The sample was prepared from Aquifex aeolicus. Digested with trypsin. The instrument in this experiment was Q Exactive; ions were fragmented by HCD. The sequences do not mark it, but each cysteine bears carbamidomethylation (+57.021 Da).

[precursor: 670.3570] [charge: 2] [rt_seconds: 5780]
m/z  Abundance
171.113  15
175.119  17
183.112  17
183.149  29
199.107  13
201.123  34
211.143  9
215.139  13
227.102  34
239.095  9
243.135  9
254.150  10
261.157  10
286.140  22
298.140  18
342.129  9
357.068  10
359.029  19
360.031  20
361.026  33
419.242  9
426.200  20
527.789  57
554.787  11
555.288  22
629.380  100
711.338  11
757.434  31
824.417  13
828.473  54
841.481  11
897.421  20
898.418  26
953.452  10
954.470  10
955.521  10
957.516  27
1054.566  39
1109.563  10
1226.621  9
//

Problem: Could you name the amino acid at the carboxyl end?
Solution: Arginine (R).

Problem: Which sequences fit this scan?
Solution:
1. LGDPEAQPILMR [0.99]

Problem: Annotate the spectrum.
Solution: b2 at 171.113, y1 at 175.119, int. PI-28 at 183.149, int. PE-28 at 199.107, int. PI at 211.143, int. PE at 227.102, b3 at 286.140, int. PEA at 298.140, int. DPE at 342.129, y3 at 419.242, int. PEAQ at 426.200, y9^2 at 527.789, y5 at 629.380, b7 at 711.338, y6 at 757.434, y7 at 828.473, y8 at 957.516, y9 at 1054.566, y11 at 1226.621

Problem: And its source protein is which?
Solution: Phosphoribosylamine--glycine ligase (purD, O66949), residues 288 to 299.

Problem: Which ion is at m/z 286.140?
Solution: The m/z 286.140 peak is b3, meaning the first 3 residues (LGD), charge 1+.

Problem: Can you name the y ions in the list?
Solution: y1, y3, y5, y6, y7, y8, y9 and y11.